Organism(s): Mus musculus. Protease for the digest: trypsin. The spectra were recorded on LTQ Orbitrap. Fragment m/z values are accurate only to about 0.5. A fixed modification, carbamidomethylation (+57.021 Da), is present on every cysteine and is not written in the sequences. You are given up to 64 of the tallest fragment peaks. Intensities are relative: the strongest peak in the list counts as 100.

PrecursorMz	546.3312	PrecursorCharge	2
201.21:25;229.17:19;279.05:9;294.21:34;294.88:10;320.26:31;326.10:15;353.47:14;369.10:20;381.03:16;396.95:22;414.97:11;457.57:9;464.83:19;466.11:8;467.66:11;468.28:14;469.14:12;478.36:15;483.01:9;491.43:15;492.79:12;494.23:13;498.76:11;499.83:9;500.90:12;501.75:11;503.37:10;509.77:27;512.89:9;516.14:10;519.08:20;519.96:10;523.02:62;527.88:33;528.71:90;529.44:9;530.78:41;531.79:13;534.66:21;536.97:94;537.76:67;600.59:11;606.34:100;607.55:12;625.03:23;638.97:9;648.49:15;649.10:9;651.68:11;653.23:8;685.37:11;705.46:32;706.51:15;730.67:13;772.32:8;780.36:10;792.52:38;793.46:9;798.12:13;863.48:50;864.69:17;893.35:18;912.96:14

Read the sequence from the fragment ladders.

The precursor at m/z 546.3312 with charge 2+ has a neutral mass of 1090.648 Da.

y series, reading in from the C-terminus, initial value water plus a proton (19.018):
y2 294.21: +275.19 = possibly C(+57.02) + D, or F + K/Q, or K/Q + M(+15.99)
y4 478.36: +184.15 = possibly A + L/I, or P + S
y5 606.34: +127.98 = K/Q
y6 705.46: +99.12 = V
y7 792.52: +87.06 = S
y8 863.48: +70.96 = A
From the end of the y ladder to the whole peptide (MH+): 228.18 = possibly D + L/I, or E + V, or M + P, or N + N

In the b series, reading runs from the N-terminus and begins at a proton (1.007):
b2 229.17: +228.16 = possibly D + L/I, or E + V, or M + P, or N + N
b(n) 685.37: +456.20 = a gap (residues unknown)
Final b -> MH+ less water: 388.27 = a gap (residues unknown)

The complement of y 478.36 lies 71.07 from b 685.37: A
The complement of y 294.21 lies 113.08 from b 685.37: L/I

Reading, N- to C-terminus: <gap 228.16>ASV(K/Q)AL<gap 275.19> (unresolved stretches are given as masses). Each L may be isoleucine.

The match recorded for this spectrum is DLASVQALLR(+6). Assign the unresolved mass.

Gap 228.16 -> DL (228.111)
Gap 275.19 -> LR(+6) (275.205)
Peptide mass: 1090.644 Da (calculated).

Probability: 99%
Peak labels: a2 (201.21); b2 (229.17); y2 (294.21); y6^2 (353.47); b4-18 (369.10); y7^2 (396.95); b5-18 (468.28); y4 (478.36); prec-18^2 (536.97); y5 (606.34); b7 (685.37); y6 (705.46); y6 M+1 (706.51); y7 (792.52); y7 M+1 (793.46); y8 (863.48)